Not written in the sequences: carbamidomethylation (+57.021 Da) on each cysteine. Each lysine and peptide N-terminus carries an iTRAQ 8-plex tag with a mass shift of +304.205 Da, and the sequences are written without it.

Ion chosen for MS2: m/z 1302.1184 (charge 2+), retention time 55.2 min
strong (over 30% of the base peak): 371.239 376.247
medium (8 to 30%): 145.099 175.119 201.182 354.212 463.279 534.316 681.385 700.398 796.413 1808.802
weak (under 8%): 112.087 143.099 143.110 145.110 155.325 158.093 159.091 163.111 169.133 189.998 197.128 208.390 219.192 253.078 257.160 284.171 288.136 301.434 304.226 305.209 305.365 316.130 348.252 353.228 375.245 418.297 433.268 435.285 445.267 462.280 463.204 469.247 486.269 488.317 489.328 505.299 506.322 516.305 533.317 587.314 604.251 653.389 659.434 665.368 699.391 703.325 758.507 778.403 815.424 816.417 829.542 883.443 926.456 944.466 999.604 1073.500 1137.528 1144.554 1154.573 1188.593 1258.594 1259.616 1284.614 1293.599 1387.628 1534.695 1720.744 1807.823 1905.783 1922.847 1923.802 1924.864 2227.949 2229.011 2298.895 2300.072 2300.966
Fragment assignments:
371.239: y3
376.247: b1
796.413: b5
175.119: y1
534.316: b3
700.398: y6
463.279: b2
681.385: b4
354.212: y3-NH3
445.267: b2-H2O
1807.823: y15
305.209: tag ion
516.305: b3-H2O
653.389: a4
506.322: a3
169.133: int. PV-CO
1258.594: y11
353.228: y3-H2O
197.128: int. PV
348.252: a1
883.443: b6
944.466: y8
1144.554: y10
435.285: a2
1922.847: y16
1534.695: y13
815.424: y7
159.091: imm. W
1073.500: y9
1387.628: y12
587.314: y5
1293.599: parent-NH3^2+
257.160: y2-NH3
486.269: y4
2227.949: y19
112.087: imm. R-NH3
778.403: b5-H2O
158.093: y1-NH3
1905.783: y16-NH3
926.456: y8-H2O
469.247: y4-NH3
Suggested sequence: ASAFN(+0.98)SWFENAEEDLTDPVR
P(correct): 0.99
Other possibilities: -
Formula: C108[13C]7H167N28[15N]O40; Calculated mass: 2602.2130 Da; Matched intensity: 72%; Species: Penaeus vannamei; Precursor neutral mass: 2602.222 Da

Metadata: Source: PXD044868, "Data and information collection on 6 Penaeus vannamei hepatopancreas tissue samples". Derived from Penaeus vannamei. Experimental condition: material: hepatopancreas; treatment: white spot syndrome virus infection; time: 12 h post infection. Proteolytic enzyme: trypsin. The mass spectrometer was Q Exactive HF.